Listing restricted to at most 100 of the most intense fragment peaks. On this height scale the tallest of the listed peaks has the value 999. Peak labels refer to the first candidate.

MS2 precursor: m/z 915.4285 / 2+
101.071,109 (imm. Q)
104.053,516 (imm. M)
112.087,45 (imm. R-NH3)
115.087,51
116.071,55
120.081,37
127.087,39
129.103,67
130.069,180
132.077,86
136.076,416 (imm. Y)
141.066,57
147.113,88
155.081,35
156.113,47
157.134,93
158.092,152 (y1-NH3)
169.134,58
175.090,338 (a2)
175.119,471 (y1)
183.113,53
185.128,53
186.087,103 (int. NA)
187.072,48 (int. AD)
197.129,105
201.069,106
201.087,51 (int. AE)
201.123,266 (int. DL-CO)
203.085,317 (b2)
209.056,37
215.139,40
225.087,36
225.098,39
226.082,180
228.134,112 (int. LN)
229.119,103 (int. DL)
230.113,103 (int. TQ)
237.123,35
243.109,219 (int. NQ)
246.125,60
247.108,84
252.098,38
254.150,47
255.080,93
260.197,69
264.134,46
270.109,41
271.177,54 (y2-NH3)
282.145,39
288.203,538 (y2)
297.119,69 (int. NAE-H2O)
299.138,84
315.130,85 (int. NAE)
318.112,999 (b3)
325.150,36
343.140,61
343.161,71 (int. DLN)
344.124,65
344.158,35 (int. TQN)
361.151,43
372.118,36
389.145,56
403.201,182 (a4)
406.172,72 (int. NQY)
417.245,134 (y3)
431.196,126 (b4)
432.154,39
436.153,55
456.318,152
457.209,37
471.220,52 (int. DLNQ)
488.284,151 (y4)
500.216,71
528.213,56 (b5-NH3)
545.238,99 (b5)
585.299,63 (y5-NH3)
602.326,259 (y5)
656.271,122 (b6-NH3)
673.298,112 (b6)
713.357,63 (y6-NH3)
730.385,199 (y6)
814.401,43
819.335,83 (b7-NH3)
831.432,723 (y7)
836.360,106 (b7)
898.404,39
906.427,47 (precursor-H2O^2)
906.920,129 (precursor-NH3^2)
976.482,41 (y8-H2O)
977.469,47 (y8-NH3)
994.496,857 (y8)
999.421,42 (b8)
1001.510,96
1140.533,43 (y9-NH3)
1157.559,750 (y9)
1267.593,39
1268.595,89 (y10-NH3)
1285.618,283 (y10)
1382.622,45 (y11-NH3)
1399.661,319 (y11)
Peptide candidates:
#1 MADLNQYYTQNAELR: 99%
Formula: C78H120N22O27S
Matched intensity: 78%
Bonds covered: 13 of 14
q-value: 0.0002
Observed mass: 1828.842 Da
Order taken from the database: M1-A2

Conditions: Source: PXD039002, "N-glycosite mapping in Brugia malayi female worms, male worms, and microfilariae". The origin of the sample is Brugia malayi. Experimental condition: material: microfilariae; time: microfilariae; treatment: PNGase F deglycosylation in 18O water; extract: total tryptic peptides (no enrichment). The proteins underwent trypsin digestion. MS2 spectra: HCD, acquired on Q Exactive.